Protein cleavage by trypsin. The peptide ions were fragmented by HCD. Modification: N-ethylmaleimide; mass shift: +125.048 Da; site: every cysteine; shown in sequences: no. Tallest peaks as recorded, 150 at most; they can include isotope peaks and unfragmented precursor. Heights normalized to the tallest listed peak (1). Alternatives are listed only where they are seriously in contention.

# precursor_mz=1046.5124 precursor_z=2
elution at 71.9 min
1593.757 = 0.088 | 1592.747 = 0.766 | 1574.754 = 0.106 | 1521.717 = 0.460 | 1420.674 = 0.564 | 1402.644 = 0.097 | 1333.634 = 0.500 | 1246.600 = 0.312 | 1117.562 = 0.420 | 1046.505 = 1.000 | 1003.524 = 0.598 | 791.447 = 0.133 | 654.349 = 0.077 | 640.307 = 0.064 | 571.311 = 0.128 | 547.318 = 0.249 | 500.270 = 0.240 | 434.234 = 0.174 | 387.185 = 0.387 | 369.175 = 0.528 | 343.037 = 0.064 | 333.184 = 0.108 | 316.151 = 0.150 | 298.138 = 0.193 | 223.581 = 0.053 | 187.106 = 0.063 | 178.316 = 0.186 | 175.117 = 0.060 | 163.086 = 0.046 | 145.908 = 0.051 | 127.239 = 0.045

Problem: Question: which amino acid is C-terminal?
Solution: Arginine, R.

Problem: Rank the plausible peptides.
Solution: DVTAIATSSENPDMILTASR
Assignment confidence: 0.99

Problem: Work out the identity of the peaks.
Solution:
ion	m/z
y1	175.117
y3	333.184
y4	434.234
y5	547.318
y7	791.447
y9	1003.524
y10	1117.562
y11	1246.600
y12	1333.634
y13	1420.674
y14	1521.717
y15	1592.747
b3	316.151
b4	387.185
b5	500.270
b6	571.311
y13-H2O	1402.644
y15-H2O	1574.754
b3-H2O	298.138
b4-H2O	369.175
b7-H2O	654.349
a2	187.106
precursor++	1046.505
y15 13C	1593.757